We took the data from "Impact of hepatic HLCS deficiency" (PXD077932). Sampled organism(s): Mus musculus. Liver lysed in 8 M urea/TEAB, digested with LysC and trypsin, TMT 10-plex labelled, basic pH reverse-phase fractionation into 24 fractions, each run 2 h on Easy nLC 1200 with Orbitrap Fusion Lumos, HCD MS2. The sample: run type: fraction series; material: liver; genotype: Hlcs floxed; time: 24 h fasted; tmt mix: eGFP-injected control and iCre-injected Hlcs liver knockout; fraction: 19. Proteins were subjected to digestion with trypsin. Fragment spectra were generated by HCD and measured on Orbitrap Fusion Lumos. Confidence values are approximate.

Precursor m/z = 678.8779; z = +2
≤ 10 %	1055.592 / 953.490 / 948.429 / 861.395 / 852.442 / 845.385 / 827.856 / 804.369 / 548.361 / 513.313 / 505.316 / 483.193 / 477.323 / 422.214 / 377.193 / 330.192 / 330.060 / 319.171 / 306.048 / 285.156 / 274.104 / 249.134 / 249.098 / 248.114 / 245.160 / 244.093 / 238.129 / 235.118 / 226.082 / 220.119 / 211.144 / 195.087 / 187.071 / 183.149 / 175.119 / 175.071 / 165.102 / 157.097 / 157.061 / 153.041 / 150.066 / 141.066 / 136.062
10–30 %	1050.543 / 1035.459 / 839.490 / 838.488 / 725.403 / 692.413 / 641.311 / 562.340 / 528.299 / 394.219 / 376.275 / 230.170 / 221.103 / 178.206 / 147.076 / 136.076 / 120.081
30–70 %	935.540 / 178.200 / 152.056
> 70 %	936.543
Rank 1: GVQHPLYGEK[TMT6plex], probability 99%
Formula: C59[13C]4H98N15[15N]O17; Precursor error: +0.9 ppm; Matched intensity: 28%; Measured neutral mass: 1355.741 Da
Marked peaks:
  136.076 immonium Y
  157.097 b2
  230.170 tag ion
  285.156 b3
  376.275 y1
  394.219 a4
  422.214 b4
  505.316 y2
  562.340 y3
  725.403 y4
  838.488 y5
  852.442 b8
  935.540 y6